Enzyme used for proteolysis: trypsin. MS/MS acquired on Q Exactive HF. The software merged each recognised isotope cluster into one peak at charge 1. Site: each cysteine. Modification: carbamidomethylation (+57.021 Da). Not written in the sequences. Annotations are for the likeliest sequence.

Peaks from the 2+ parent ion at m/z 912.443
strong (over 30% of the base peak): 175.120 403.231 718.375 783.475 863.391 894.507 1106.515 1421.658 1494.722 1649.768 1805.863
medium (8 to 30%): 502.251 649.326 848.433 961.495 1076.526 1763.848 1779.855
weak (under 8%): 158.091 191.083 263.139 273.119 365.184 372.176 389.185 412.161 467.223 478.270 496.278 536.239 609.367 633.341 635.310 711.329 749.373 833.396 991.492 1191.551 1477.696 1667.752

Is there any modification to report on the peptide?
Modifications to report: none.

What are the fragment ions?
m/z 175.120: y1
m/z 1494.722: y12
m/z 718.375: y6
m/z 1649.768: b14
m/z 403.231: y3
m/z 1106.515: b9
m/z 1421.658: b12
m/z 863.391: b7
m/z 961.495: y8
m/z 1076.526: y9
m/z 1191.551: y10
m/z 833.396: y7
m/z 633.341: b5
m/z 1477.696: y12-NH3
m/z 991.492: b8
m/z 711.329: b12++
m/z 158.091: y1-NH3
m/z 273.119: y2-NH3

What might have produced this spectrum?
1. VTEFRDDKDLSDIDR: confident

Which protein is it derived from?
Pyridoxamine 5'-phosphate oxidase (SRIMR7_10420, A0ABY3YYX6), residues 85 to 99.

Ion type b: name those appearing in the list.
b5, b7, b8, b9, b12 and b14.

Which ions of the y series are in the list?
y1, y3, y6, y7, y8, y9, y10 and y12.

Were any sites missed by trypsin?
2 altogether: after R5 and K8.